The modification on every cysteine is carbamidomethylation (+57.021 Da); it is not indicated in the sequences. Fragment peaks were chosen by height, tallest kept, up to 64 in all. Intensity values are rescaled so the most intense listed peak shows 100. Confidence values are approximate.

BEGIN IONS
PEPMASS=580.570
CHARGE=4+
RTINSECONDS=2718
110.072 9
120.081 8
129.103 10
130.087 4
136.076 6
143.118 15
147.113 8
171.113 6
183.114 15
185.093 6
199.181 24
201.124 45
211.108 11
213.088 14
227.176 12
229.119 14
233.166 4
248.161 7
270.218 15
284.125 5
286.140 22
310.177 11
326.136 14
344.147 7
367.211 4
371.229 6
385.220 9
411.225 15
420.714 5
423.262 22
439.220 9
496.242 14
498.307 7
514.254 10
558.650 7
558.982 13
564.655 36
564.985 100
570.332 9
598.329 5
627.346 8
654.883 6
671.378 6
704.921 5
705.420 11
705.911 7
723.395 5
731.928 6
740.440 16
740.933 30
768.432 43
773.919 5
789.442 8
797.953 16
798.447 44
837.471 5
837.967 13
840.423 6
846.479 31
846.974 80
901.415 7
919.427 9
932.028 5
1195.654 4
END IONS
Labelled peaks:
m/z 110.072: immonium H
m/z 129.103: y(1)-H2O
m/z 130.087: y(1)-NH3
m/z 143.118: internal IG-CO
m/z 147.113: y(1)
m/z 171.113: internal IG
m/z 185.093: internal PD-CO
m/z 199.181: internal IL-CO
m/z 201.124: a(2)
m/z 211.108: b(2)-H2O
m/z 213.088: internal PD
m/z 227.176: internal IL
m/z 229.119: b(2)
m/z 248.161: y(2)
m/z 284.125: internal PDA
m/z 286.140: internal DIG
m/z 326.136: b(3)-H2O
m/z 344.147: b(3)
m/z 367.211: y(3)-H2O
m/z 385.220: y(3)
m/z 439.220: b(4)-H2O
m/z 496.242: b(5)-H2O
m/z 498.307: y(4)
m/z 514.254: b(5)
m/z 564.985: y(15)^3
m/z 627.346: b(6)
m/z 654.883: y(11)^2
m/z 705.420: y(12)^2
m/z 723.395: y(6)-NH3
m/z 731.928: y(13)-H2O^2
m/z 740.440: y(6)
m/z 740.933: y(13)^2
m/z 789.442: y(14)-H2O^2
m/z 798.447: y(14)^2
m/z 837.967: b(16)-H2O^2
m/z 846.974: b(16)^2
m/z 932.028: y(17)^2
Sequences that fit:
1) EVDIGIPDATGRLEILQ[Deamidated]IHTK (0.99)
PTMs: deamidation on Q17 | Molecular formula: C102H171N27O34 | Calculated monoisotopic mass: 2318.2482 Da | Share of listed intensity explained: 66% | Protein: Transitional endoplasmic reticulum ATPase (VCP, P55072) | Position in protein: 366-386

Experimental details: Source species: Homo sapiens. Proteins were subjected to digestion with trypsin. Which fragmentation method? HCD.